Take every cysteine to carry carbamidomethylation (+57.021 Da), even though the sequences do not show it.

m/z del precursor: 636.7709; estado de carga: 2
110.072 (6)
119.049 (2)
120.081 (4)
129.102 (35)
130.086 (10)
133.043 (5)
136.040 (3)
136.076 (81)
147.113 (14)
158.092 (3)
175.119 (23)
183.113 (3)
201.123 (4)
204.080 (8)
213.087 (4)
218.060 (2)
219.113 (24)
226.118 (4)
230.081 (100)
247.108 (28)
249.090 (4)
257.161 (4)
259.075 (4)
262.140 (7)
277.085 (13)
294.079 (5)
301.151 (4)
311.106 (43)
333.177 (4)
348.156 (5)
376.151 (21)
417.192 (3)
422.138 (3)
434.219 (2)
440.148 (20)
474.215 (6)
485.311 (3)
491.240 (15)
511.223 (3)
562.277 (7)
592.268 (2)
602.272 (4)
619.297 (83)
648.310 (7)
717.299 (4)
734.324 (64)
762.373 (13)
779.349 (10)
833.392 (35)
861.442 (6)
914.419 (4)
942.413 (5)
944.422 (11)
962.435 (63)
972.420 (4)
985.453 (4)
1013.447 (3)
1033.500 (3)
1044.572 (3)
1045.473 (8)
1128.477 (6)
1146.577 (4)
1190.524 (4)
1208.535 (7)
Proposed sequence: YM[Oxidation]EVDGAGCVR (prob. 0.99)
Precursor mass error: -0.2 ppm; Share of listed intensity explained: 62%; Bonds covered: 8 of 10; Source protein: Nuclear pore complex protein Nup160 homolog (LOC118281740, A0A9R0DLG1); Order not fixed by the main ion series: Y1-M2, C9-V10
Peak assignments: immonium C(cam) 133.043; immonium Y 136.076; y1-NH3 158.092; y1 175.119; internal GC 218.060; b2-CH4SO 247.108; internal M[Oxidation]E-CO 249.090; y2-NH3 257.161; internal M[Oxidation]E-H2O 259.075; internal M[Oxidation]E 277.085; b2 311.106; b3-CH4SO 376.151; y3-NH3 417.192; b3-H2O 422.138; y3 434.219; b3 440.148; y4-NH3 474.215; y4 491.240; y5 562.277; y6-NH3 602.272; y6 619.297; y7-NH3 717.299; y7 734.324; y8 833.392; y9-H2O 944.422; y9 962.435; y10-CH4SO 1045.473

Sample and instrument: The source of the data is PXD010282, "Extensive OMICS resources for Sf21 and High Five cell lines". Species listed for the study: Spodoptera frugiperda and Trichoplusia ni. The sample: strain: Sf21; material: cells; extract: tryptic peptides, high pH reversed-phase prefractionated; method: MaxQuant Andromeda peak list, HCD FTMS. The proteins underwent trypsin digestion. The software merged each recognised isotope cluster into one peak at charge 1.